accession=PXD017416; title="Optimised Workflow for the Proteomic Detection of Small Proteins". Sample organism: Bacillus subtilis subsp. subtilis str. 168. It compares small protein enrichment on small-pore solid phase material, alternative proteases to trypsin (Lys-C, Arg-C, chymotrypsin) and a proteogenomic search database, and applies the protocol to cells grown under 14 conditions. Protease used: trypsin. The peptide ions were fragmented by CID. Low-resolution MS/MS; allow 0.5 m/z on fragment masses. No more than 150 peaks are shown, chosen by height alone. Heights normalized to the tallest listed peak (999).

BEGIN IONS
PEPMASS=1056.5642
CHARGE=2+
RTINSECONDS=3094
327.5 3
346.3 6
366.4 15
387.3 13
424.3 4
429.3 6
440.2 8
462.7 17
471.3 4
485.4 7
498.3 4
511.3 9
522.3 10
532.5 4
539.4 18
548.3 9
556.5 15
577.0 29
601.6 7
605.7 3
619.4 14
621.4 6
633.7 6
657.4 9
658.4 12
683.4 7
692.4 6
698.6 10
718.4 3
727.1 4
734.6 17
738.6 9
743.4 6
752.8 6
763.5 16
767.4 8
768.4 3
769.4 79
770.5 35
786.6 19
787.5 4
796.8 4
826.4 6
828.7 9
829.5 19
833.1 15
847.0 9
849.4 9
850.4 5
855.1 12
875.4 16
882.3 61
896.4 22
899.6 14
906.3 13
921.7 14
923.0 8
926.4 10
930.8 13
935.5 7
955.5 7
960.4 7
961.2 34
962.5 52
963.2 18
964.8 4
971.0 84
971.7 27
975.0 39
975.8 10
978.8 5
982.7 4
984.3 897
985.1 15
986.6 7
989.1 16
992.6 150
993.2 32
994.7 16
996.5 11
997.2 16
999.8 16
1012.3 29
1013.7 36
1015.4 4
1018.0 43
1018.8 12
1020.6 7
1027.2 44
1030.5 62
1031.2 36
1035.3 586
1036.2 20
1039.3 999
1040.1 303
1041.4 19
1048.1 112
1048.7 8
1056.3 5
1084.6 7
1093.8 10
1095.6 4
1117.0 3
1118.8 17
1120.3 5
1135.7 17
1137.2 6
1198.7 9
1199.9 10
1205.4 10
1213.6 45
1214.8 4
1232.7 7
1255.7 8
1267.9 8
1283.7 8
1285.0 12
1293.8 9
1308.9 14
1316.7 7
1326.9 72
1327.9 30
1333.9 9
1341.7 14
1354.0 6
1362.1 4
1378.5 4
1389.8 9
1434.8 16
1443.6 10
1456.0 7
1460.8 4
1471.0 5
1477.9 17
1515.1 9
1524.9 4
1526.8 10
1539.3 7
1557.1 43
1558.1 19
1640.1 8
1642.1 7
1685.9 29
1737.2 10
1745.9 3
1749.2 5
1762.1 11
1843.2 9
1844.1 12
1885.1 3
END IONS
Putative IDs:
* [Carbamyl]-RLNETELPRNQVSQVSAK, 35%
Neutral mass: 2111.114 Da
Fragment matches: 577.0 b9(2+), 769.4 b6-17, 770.5 b6-17 M+1, 882.3 b7-17, 1213.6 y11, 1326.9 y12, 1327.9 y12 M+1, 1557.1 y14, 1558.1 y14 M+1, 1685.9 y15